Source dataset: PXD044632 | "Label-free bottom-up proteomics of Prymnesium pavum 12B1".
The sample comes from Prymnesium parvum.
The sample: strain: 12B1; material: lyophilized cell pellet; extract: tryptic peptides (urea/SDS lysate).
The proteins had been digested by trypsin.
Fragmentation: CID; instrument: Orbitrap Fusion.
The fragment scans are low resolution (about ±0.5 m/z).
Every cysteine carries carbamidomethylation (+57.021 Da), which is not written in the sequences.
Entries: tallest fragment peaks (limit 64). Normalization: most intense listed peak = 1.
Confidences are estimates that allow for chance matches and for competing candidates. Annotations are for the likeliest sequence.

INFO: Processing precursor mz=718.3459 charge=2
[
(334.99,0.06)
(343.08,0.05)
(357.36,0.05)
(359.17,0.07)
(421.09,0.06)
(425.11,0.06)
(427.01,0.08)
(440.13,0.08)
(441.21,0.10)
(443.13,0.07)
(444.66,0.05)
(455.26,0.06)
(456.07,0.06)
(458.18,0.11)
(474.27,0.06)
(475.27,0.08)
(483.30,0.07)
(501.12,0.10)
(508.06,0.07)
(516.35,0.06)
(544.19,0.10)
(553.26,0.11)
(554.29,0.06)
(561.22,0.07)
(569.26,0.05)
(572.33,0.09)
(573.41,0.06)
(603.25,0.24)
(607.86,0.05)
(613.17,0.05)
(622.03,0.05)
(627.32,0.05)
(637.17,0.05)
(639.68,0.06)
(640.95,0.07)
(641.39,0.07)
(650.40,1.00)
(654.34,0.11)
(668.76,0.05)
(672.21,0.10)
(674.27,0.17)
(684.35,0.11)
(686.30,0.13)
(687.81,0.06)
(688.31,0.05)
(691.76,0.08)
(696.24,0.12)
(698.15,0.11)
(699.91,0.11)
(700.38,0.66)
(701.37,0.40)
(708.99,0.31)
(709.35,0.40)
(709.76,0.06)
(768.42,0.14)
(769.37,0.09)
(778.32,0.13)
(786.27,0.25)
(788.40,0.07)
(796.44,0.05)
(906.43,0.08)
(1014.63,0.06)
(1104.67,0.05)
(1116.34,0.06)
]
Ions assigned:
* 359.17 = y3
* 553.26 = y5
* 650.40 = y6
* 778.32 = y8
* 906.43 = y10
* 654.34 = y15++
* 786.27 = b10
* 569.26 = b7-H2O
* 698.15 = b9-NH3
* 709.35 = precursor-H2O++
Rank 1: QSAGGEGAGAPPPSPR
Conf.: high
Formula: C59H94N20O22; Calculated mass: 1434.6852 Da; Intensity explained: 30%; Bonds covered: 6 of 15; Precursor neutral mass: 1434.677 Da; Order not shown by the fragments: S2-E6, G7-A8, G9-A10, S14-R16